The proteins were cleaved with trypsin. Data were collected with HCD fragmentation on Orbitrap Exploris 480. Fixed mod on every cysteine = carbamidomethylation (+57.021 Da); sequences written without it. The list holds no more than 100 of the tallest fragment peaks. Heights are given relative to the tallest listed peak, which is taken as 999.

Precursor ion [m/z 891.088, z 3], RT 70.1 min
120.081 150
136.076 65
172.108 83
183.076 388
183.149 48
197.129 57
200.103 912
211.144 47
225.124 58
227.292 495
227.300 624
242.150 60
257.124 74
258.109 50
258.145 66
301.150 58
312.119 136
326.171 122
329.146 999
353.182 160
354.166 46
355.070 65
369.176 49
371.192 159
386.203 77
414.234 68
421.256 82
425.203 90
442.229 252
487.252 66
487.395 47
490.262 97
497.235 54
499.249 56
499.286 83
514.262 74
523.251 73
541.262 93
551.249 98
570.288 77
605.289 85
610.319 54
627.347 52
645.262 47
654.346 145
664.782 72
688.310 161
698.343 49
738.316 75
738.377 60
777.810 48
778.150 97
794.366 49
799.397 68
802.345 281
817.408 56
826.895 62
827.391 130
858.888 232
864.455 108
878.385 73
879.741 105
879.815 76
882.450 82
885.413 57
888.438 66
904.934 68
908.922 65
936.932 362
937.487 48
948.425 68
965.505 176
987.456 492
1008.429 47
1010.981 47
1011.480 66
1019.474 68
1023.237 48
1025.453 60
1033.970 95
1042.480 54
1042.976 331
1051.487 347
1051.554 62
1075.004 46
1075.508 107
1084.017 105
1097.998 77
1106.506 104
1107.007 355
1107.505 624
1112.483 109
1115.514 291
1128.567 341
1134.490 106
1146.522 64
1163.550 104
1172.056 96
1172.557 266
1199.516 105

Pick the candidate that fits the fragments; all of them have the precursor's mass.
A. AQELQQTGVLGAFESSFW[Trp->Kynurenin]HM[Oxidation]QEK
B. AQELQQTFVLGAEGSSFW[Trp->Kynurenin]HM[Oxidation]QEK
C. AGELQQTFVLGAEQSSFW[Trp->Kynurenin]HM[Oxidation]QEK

The answer is A, AQELQQTGVLGAFESSFW[Trp->Kynurenin]HM[Oxidation]QEK.

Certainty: fairly high, 90%
Marked peaks:
* 120.08 = imm F
* 172.11 = a2
* 183.08 = b2-NH3
* 200.10 = b2
* 242.15 = internal LQ
* 257.12 = internal QQ
* 258.11 = internal QE
* 258.15 = y2-H2O
* 301.15 = a3
* 312.12 = b3-NH3
* 329.15 = b3
* 353.18 = internal QEL-H2O
* 371.19 = internal QEL
* 386.20 = y3-H2O
* 414.23 = a4
* 425.20 = b4-NH3
* 442.23 = b4
* 487.25 = y4-CH4SO
* 499.25 = internal QELQ
* 551.25 = y4
* 570.29 = b5
* 664.78 = y10^2
* 688.31 = y5
* 698.34 = b6
* 738.32 = y11^2
* 799.40 = b7
* 802.35 = y13^2
* 858.89 = y14^2
* 878.39 = y6
* 885.41 = parent-NH3^3
* 904.93 = y16-CH4SO^2
* 936.93 = y16^2
* 987.46 = y17^2
* 1008.43 = y7-NH3
* 1025.45 = y7
* 1042.48 = y18-H2O^2
* 1042.98 = y18-NH3^2
* 1051.49 = y18^2
* 1106.51 = y19-H2O^2
* 1107.01 = y19-NH3^2
* 1107.51 = y19-NH3^2 isotope
* 1112.48 = y8
* 1115.51 = y19^2
* 1163.55 = y20-NH3^2
* 1172.06 = y20^2
* 1199.52 = y9